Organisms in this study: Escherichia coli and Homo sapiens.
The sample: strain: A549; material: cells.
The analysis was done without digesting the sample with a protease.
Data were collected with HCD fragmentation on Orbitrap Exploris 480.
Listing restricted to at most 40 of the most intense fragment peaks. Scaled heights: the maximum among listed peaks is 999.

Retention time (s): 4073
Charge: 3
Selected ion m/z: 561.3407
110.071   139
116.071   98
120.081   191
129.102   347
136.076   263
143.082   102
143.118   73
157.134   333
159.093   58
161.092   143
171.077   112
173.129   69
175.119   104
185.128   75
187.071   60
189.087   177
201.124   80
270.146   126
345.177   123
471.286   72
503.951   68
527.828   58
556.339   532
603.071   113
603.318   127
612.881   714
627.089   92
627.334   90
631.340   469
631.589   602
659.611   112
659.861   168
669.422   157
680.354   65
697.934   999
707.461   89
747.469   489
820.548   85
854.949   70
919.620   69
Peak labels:
m/z 175.119: y1 +R
m/z 471.286: y9++
m/z 527.828: y10++ +L
m/z 556.339: y11++ +G
m/z 612.881: y12++ +I
m/z 669.422: y13++ +I
m/z 697.934: y14++ +G
m/z 747.469: y15++ +V
m/z 189.087: b2 +ST
m/z 345.177: b4 +VG
m/z 171.077: b2-H2O
m/z 270.146: b3-H2O
m/z 161.092: a2
m/z 157.134: int. AI-CO
m/z 173.129: int. TV-CO
m/z 185.128: int. AI
m/z 201.124: int. TV
Likeliest peptide: STVGIIGLGRIGQAIAR - high
Modifications: none; Formula: C73H132N24O21; Cleavages seen: 8 of 16; Organism: Homo sapiens